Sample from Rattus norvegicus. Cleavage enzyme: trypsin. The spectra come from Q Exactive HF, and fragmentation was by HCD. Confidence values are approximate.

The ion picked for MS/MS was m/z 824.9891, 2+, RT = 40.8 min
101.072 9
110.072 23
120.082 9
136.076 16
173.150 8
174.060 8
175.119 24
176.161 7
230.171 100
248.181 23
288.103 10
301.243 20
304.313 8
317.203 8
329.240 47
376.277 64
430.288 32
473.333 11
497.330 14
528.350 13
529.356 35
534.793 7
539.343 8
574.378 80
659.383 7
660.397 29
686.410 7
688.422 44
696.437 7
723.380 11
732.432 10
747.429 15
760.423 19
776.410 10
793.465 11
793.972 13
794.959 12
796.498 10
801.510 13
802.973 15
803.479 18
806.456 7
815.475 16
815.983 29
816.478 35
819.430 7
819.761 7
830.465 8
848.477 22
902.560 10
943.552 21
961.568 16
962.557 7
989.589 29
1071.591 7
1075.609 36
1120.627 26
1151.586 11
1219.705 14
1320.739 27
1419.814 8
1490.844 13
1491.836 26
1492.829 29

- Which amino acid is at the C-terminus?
  K, lysine.

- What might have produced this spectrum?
  [+229.1629]-VTVMSTINPTK[+229.1629]
Assignment confidence: 0.99

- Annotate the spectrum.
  {"230.17": "whole tag", "301.24": "a1", "329.24": "b1", "376.28": "y1", "430.29": "b2", "529.36": "b3", "574.38": "y3", "660.40": "b4", "688.42": "y4", "747.43": "b5", "801.51": "y5", "815.98": "prec-H2O 2+", "816.48": "prec-NH3 2+", "830.47": "b6-H2O", "848.48": "b6", "902.56": "y6", "943.55": "b7-H2O", "961.57": "b7", "989.59": "y7", "1075.61": "b8", "1120.63": "y8", "1219.71": "y9", "1320.74": "y10"}

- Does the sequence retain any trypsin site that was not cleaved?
  Missed sites: 0.

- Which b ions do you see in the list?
  b1, b2, b3, b4, b5, b6, b7 and b8.

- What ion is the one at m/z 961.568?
  The peak at m/z 961.568 is assigned to b7, which represents the first 7 residues (VTVMSTI), charge 1+.